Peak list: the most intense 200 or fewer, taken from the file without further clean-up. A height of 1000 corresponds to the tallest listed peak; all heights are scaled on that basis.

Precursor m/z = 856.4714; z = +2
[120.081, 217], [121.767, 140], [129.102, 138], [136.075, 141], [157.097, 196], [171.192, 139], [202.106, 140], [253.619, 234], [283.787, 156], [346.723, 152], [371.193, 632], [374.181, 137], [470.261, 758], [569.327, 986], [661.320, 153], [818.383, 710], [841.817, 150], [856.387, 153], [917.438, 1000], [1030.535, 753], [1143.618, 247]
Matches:
#1 [Carbamyl]-LVDVVLIVPETQGMR | 0.90
Mods: carbamylation on the N-terminus
Monoisotopic mass: 1710.9338 Da
Precursor mass error: -3.3 ppm
Share of listed intensity explained: 60%
Protein match: VWFA domain-containing protein (NEMVEDRAFT_v1g225879, A8DW18)
Measured neutral mass: 1710.928 Da
Annotation: 818.38 (y7), 1030.54 (y9), 1143.62 (y10), 157.10 (b1), 371.19 (b3), 470.26 (b4), 569.33 (b5), 129.10 (a1)

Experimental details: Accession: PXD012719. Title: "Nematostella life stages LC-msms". Species sampled: Nematostella vectensis. The protein sample was treated with trypsin for digestion. Setup: Q Exactive, HCD.